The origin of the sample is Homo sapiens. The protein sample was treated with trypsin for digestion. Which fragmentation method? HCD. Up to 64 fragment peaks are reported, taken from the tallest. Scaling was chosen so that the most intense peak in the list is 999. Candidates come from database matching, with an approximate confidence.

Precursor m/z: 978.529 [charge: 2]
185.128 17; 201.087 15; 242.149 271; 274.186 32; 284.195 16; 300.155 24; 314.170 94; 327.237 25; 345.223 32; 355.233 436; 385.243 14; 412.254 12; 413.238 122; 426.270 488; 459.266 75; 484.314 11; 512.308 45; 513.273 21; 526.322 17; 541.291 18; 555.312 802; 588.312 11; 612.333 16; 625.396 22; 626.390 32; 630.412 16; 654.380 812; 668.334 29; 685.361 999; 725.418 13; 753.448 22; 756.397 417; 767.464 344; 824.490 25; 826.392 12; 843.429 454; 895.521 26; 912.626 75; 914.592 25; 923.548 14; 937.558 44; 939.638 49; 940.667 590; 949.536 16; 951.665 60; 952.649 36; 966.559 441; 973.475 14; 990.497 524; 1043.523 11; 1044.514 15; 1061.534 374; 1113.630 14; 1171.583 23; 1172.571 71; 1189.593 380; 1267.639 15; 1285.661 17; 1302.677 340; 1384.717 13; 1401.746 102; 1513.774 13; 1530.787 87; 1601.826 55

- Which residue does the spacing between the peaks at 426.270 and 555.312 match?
  Peak-to-peak difference 129.042; matches glutamate (E), residue mass 129.043.

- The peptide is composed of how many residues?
  18 amino acid residues.

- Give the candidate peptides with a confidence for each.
  (+43.01)-VVLAEVIQAFSAPENAVR (near certain, 99%)

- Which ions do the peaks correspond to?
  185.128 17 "int LA"; 201.087 15 "int AE"; 242.149 271 "b2"; 274.186 32 "y2"; 284.195 16 "int VLA"; 300.155 24 "int AEV"; 314.170 94 "int LAE"; 327.237 25 "a3"; 345.223 32 "y3"; 355.233 436 "b3"; 385.243 14 "?"; 412.254 12 "int VIQA"; 413.238 122 "int VLAE"; 426.270 488 "b4"; 459.266 75 "y4"; 484.314 11 "?"; 512.308 45 "?"; 513.273 21 "?"; 526.322 17 "?"; 541.291 18 "?"; 555.312 802 "b5"; 588.312 11 "y5"; 612.333 16 "?"; 625.396 22 "?"; 626.390 32 "?"; 630.412 16 "?"; 654.380 812 "b6"; 668.334 29 "y6-17"; 685.361 999 "y6"; 725.418 13 "?"; 753.448 22 "?"; 756.397 417 "y7"; 767.464 344 "b7"; 824.490 25 "?"; 826.392 12 "?"; 843.429 454 "y8"; 895.521 26 "b8"; 912.626 75 "?"; 914.592 25 "?"; 923.548 14 "?"; 937.558 44 "?"; 939.638 49 "?"; 940.667 590 "?"; 949.536 16 "b9-17"; 951.665 60 "?"; 952.649 36 "?"; 966.559 441 "b9"; 973.475 14 "y9-17"; 990.497 524 "y9"; 1043.523 11 "y10-18"; 1044.514 15 "y10-17"; 1061.534 374 "y10"; 1113.630 14 "b10"; 1171.583 23 "y11-18"; 1172.571 71 "y11-17"; 1189.593 380 "y11"; 1267.639 15 "?"; 1285.661 17 "y12-17"; 1302.677 340 "y12"; 1384.717 13 "y13-17"; 1401.746 102 "y13"; 1513.774 13 "?"; 1530.787 87 "y14"; 1601.826 55 "y15"

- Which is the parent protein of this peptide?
  Protein C10 (C12orf57, Q99622), residues 18 to 35.